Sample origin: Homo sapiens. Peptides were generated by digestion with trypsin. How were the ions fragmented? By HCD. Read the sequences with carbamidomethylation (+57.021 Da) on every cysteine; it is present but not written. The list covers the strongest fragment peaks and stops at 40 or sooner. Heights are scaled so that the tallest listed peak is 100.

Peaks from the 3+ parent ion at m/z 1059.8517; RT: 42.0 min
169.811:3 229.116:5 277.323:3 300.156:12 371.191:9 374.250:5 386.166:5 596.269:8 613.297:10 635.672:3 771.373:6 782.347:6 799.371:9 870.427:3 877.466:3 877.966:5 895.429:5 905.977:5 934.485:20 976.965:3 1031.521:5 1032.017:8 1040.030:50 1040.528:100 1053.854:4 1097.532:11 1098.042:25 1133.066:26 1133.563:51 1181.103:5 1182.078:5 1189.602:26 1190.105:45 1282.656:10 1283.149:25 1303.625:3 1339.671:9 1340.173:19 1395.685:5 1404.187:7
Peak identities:
mz,ion
229.116,b2
300.156,b3
371.191,b4
374.250,y3
386.166,int(DAAQ)
596.269,b6-NH3
613.297,b6
782.347,b7-NH3
799.371,b7
877.466,y16++
877.966,y16++ isotope
895.429,b8-NH3
905.977,y17++
934.485,y18++
1031.521,y20-H2O++
1032.017,y20-NH3++
1040.528,y20++
1053.854,precursor-H2O+++
1098.042,y21++
1133.563,y22++
1181.103,y23-H2O++
1190.105,y23++
1283.149,y24++
1340.173,y25++
1395.685,y26-NH3++
1404.187,y26++
Top hit: IDAAQNWLADPN(+0.98)GGPEGEEQIRGALAEARK [highly likely, 90%]
Mods: deamidation on N12 | Bond coverage: 13 of 29 | Species: Homo sapiens | Measured neutral mass: 3176.533 Da